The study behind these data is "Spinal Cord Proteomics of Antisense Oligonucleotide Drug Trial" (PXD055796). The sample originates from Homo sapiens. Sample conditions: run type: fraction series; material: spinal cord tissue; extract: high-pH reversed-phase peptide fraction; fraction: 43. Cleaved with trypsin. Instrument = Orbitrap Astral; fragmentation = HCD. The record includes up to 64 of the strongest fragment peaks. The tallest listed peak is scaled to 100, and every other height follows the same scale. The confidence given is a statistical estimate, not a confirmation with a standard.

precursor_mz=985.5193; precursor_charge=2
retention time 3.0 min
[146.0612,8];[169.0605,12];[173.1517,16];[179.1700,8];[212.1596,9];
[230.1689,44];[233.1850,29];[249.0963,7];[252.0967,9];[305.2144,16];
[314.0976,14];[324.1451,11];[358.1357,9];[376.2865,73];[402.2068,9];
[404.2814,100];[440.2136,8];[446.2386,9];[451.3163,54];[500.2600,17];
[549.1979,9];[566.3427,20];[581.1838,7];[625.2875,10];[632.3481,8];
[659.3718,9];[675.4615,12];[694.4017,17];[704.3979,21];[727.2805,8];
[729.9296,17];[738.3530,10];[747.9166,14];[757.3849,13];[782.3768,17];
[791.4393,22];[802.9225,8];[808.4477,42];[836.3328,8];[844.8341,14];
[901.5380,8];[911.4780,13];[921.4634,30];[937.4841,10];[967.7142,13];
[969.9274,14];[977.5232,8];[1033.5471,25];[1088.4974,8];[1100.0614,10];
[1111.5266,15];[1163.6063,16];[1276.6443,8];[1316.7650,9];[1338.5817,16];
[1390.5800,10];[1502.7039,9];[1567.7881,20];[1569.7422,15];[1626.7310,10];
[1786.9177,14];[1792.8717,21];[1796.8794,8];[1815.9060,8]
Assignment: (tmtpro)-VGQDSELENQDK(tmtpro)
Estimated confidence: 0.99
Mods: a TMTpro tag on the N-terminus and a TMTpro tag on K12; Error: -0.5 ppm; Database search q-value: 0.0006; Protein match: Cytoplasmic dynein 1 intermediate chain 1 (DYNC1I1, O14576); Protein's organism: Homo sapiens; Order taken from the database: G2-D4, S5-L7
Matched peaks:
[146.0612,8] <unassigned>;[169.0605,12] <unassigned>;[173.1517,16] <unassigned>;[179.1700,8] <unassigned>;[212.1596,9] <unassigned>;
[230.1689,44] <unassigned>;[233.1850,29] <unassigned>;[249.0963,7] <unassigned>;[252.0967,9] <unassigned>;[305.2144,16] <tag ion>;
[314.0976,14] <unassigned>;[324.1451,11] <unassigned>;[358.1357,9] <internal-NQD>;[376.2865,73] <a1>;[402.2068,9] <unassigned>;
[404.2814,100] <b1>;[440.2136,8] <unassigned>;[446.2386,9] <unassigned>;[451.3163,54] <y1>;[500.2600,17] <unassigned>;
[549.1979,9] <unassigned>;[566.3427,20] <y2>;[581.1838,7] <unassigned>;[625.2875,10] <unassigned>;[632.3481,8] <unassigned>;
[659.3718,9] <unassigned>;[675.4615,12] <unassigned>;[694.4017,17] <y3>;[704.3979,21] <b4>;[727.2805,8] <unassigned>;
[729.9296,17] <unassigned>;[738.3530,10] <unassigned>;[747.9166,14] <unassigned>;[757.3849,13] <unassigned>;[782.3768,17] <unassigned>;
[791.4393,22] <unassigned>;[802.9225,8] <unassigned>;[808.4477,42] <y4>;[836.3328,8] <unassigned>;[844.8341,14] <unassigned>;
[901.5380,8] <unassigned>;[911.4780,13] <unassigned>;[921.4634,30] <unassigned>;[937.4841,10] <y5>;[967.7142,13] <unassigned>;
[969.9274,14] <unassigned>;[977.5232,8] <unassigned>;[1033.5471,25] <b7>;[1088.4974,8] <unassigned>;[1100.0614,10] <unassigned>;
[1111.5266,15] <unassigned>;[1163.6063,16] <unassigned>;[1276.6443,8] <b9>;[1316.7650,9] <unassigned>;[1338.5817,16] <unassigned>;
[1390.5800,10] <unassigned>;[1502.7039,9] <b11-NH3>;[1567.7881,20] <unassigned>;[1569.7422,15] <unassigned>;[1626.7310,10] <unassigned>;
[1786.9177,14] <unassigned>;[1792.8717,21] <unassigned>;[1796.8794,8] <unassigned>;[1815.9060,8] <unassigned>